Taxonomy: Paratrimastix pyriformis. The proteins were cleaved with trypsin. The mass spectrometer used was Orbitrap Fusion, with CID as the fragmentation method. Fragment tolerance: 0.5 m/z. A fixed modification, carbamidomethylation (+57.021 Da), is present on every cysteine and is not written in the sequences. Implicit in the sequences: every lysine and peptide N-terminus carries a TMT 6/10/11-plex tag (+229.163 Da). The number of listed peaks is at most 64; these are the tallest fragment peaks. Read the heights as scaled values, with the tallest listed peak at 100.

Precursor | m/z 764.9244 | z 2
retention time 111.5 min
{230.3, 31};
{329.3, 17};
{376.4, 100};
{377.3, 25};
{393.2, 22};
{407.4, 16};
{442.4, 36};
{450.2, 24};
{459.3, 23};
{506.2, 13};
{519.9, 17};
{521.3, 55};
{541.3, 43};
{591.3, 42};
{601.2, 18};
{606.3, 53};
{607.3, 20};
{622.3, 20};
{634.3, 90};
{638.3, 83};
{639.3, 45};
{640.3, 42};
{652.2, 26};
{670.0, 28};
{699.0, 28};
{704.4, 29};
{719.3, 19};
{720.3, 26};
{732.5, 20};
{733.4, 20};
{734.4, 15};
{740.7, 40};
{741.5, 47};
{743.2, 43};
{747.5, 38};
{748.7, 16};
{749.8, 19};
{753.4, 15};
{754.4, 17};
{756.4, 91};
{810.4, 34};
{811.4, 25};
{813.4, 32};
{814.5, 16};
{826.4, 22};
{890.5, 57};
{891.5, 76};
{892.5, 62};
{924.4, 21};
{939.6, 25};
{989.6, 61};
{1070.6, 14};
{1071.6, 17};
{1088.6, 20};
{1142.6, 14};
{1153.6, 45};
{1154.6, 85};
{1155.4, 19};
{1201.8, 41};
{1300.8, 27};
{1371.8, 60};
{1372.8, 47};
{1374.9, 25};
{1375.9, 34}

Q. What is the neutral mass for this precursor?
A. From (m/z − 1.00728) × 2 we get 1527.834 Da.

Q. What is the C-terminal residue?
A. Lysine [K].

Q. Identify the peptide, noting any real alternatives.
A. GTAFLGDFDK
Confidence: 0.99

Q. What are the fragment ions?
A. {"376.4": "y1", "638.3": "y3", "891.5": "b7", "606.3": "b4", "1153.6": "b9", "639.3": "y3 M+1", "810.4": "y5", "377.3": "y1 M+1", "459.3": "b3", "622.3": "y9++", "607.3": "b4 M+1", "719.3": "b5", "753.4": "y4", "1070.6": "y7"}

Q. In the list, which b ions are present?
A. b3, b4, b5, b7 and b9.

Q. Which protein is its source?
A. Phosphoenolpyruvate synthase (PAPYR_1266, A0ABQ8UWG6), residues 653 to 662.

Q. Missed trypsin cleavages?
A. No missed sites.

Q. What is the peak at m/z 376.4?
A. The signal at m/z 376.4 is annotated y1: the last residue (K), charge 1+.